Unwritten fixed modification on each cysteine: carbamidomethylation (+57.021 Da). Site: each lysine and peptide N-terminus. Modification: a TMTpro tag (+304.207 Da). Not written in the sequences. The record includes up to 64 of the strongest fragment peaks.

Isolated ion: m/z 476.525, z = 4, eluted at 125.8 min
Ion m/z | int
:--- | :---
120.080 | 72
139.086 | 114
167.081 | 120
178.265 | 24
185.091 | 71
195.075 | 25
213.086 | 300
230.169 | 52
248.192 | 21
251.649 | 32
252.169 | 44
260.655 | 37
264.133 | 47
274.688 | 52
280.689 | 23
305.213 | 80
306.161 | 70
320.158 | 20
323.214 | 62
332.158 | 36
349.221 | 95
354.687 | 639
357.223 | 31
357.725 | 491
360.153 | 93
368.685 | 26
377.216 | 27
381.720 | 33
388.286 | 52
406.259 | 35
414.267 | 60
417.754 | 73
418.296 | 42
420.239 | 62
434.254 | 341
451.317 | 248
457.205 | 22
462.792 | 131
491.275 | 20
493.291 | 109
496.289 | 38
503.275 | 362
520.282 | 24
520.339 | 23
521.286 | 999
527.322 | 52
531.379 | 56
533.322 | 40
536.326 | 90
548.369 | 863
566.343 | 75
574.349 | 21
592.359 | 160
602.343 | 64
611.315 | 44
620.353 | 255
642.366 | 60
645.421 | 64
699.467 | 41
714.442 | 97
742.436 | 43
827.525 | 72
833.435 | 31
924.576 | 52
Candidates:
#1 ESVPDFPLS[Dehydrated]PPK: 90%
Explained intensity: 75% | Bond coverage: 10 of 11 | Observed mass: 1902.071 Da | Residues whose order the peaks leave open: P4-D5
Ions assigned: 120.08 (immonium F), 139.09 (int(S[Dehydrated]P-CO)), 167.08 (int(S[Dehydrated]P)), 185.09 (int(PD-CO)), 213.09 (int(PD)), 264.13 (int(S[Dehydrated]PP)), 274.69 (y2++), 305.21 (whole tag), 323.21 (y3++), 357.73 (y4++), 360.15 (int(PDF)), 377.22 (int(PLS[Dehydrated]P)), 406.26 (a1), 414.27 (y5++), 434.25 (b1), 451.32 (y1), 457.21 (int(PDFP)), 462.79 (y6++), 493.29 (a2), 503.28 (b2-H2O), 521.29 (b2), 527.32 (y7-H2O++), 536.33 (y7++), 548.37 (y2), 592.36 (a3), 602.34 (b3-H2O), 620.35 (b3), 642.37 (y9++), 645.42 (y3), 714.44 (y4), 827.53 (y5), 924.58 (y6)

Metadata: The sample: fraction: 1. Proteolysis was carried out with trypsin. The experiment used HCD for fragmentation.